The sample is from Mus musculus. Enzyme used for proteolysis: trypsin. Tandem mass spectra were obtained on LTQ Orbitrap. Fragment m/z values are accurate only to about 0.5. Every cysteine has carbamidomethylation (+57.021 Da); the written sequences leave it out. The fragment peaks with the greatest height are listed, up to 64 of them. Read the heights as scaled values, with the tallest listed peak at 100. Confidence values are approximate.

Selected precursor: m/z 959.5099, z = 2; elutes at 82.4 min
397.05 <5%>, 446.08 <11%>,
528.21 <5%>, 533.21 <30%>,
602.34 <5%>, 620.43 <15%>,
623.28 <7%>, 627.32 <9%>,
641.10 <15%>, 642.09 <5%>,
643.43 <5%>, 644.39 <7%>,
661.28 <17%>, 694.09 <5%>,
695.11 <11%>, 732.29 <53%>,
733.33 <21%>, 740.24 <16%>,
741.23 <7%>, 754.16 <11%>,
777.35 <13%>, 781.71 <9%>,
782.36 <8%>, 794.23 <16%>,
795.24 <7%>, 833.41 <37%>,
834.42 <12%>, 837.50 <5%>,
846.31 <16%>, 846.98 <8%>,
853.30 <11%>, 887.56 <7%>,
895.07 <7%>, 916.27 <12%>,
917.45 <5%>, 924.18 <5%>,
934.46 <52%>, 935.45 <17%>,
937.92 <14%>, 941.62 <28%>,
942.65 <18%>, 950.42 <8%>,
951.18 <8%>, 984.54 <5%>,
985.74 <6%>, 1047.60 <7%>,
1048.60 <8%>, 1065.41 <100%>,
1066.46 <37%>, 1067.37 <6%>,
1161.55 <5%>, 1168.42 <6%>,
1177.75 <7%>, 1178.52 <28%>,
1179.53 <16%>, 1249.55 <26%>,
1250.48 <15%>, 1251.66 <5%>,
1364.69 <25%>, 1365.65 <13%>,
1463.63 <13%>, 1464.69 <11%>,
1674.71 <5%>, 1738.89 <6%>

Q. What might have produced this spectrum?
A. IIEVVDAIMTTAQSHQR(+6.02), confident

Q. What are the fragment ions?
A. 1065.41 [y9] | 732.29 [y6] | 934.46 [y8] | 833.41 [y7] | 1066.46 [y9 isotope] | 533.21 [y4] | 1178.52 [y10] | 1249.55 [y11] | 1364.69 [y12] | 733.33 [y6 isotope] | 661.28 [y5] | 935.45 [y8 isotope] | 1179.53 [y10 isotope] | 846.31 [y15^2] | 740.24 [b7] | 1250.48 [y11 isotope] | 1463.63 [y13] | 1365.65 [y12 isotope] | 834.42 [y7 isotope] | 1464.69 [y13 isotope] | 853.30 [b8] | 446.08 [y3] | 781.71 [y14^2] | 950.42 [precursor-18^2] | 741.23 [b7 isotope] | 644.39 [y5-17] | 1168.42 [b11-18] | 1674.71 [y15-17] | 984.54 [b9] | 837.50 [y15-18^2] | 1161.55 [y10-17]

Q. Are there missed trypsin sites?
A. None present.

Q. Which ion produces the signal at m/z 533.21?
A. At m/z 533.21: y4, corresponding to the last 4 residues (SHQR), charge 1+.